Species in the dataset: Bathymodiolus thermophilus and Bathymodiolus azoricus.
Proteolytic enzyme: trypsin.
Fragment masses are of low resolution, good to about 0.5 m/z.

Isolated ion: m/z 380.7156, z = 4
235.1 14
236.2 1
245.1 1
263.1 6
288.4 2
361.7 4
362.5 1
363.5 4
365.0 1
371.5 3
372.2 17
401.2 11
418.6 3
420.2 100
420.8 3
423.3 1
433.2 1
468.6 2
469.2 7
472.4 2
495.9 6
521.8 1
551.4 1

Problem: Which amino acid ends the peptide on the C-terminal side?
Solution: Arginine, i.e. R.

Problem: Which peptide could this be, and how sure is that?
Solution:
* DFGLHDLHIALLR 99%

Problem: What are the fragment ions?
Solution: 472.4 = y4; 361.7 = y6++; 418.6 = y7++; 420.2 = y11+++; 263.1 = b2; 235.1 = a2; 401.2 = y3 or y10+++

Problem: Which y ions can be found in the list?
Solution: y4, y6, y7 and y11.

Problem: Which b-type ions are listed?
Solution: b2.

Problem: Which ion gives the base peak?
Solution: What appears at m/z 420.2 is y11+++, namely the last 11 residues (GLHDLHIALLR), charge 3+.